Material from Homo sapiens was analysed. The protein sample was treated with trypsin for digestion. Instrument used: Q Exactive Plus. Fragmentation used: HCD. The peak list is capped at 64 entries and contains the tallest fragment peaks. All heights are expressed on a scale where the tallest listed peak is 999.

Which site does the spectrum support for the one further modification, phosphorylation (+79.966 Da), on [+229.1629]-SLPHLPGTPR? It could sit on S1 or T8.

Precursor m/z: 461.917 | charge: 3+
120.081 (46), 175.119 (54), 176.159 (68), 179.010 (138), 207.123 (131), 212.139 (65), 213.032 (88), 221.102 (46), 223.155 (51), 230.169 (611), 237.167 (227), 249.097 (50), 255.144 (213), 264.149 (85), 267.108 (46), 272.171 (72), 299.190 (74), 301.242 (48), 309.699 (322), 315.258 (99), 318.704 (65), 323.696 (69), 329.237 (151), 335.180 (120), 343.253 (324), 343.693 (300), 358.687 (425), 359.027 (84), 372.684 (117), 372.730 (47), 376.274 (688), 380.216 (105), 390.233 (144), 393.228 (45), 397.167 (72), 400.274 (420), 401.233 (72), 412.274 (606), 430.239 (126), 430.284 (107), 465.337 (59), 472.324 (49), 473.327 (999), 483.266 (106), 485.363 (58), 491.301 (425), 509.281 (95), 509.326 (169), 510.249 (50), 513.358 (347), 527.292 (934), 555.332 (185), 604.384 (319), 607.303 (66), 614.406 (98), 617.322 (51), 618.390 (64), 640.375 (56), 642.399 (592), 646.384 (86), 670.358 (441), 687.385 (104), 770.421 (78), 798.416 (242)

The site is S1, and the peptide is written [+229.1629]-S[+79.9663]LPHLPGTPR. The fragment evidence, b4^2 at 372.684, y4 at 430.239 and y5 at 527.292, agrees with S1 but not with T8.

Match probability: 0.99
Peaks accounted for:
- 175.119: y1
- 230.169: intact tag
- 255.144: y2-NH3
- 264.149: y5^2
- 272.171: y2
- 323.696: b4-H3PO4^2
- 372.684: b4^2
- 380.216: y7-H2O^2
- 397.167: b1
- 412.274: b2-H3PO4
- 430.239: y4
- 509.281: y5-H2O
- 509.326: b3-H3PO4
- 510.249: b2
- 527.292: y5
- 607.303: b3
- 640.375: y6
- 646.384: b4-H3PO4